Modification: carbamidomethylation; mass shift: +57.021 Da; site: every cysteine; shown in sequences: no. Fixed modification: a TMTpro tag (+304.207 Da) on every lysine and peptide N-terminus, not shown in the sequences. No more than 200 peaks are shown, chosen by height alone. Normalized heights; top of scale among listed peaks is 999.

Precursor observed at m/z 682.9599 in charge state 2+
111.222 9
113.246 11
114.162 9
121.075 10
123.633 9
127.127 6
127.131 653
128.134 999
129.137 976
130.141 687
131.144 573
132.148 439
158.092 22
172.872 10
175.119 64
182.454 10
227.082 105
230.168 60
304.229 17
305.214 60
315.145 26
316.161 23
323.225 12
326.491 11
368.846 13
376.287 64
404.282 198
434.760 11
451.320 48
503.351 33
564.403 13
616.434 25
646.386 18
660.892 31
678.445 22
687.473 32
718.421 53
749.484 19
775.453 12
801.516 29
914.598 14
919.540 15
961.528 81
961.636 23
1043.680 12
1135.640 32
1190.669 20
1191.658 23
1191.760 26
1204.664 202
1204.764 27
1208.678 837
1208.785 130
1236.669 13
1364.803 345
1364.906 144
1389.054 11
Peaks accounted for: 127.127 reporter ion, 127.131 reporter ion, 128.134 reporter ion, 129.137 reporter ion, 130.141 reporter ion, 131.144 reporter ion, 132.148 reporter ion, 305.214 cleaved tag, 376.287 a1, 404.282 b1, 451.320 y1, 503.351 b2, 564.403 y2, 616.434 b3, 678.445 y3, 687.473 b4, 749.484 y4, 801.516 b5, 914.598 b6, 961.636 y6, 1364.906 parent
Assignment: VVLANIK (85%) / VVLANLK (5%) / VVIANLK (5%)
Leucine and isoleucine cannot be told apart here.
Mods: only the fixed ones; Elemental formula: C51[13C]14H115N11[15N]4O15; Monoisotopic mass: 1363.9048 Da; Matched intensity: 69%; Backbone bonds with an ion: 6 of 6; Order not shown by the fragments: none

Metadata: Peptides were produced with trypsin as the protease. Instrument = Orbitrap Exploris 480. The peak lists were processed by MaxQuant, which moves fragments of known charge to their 1+ m/z.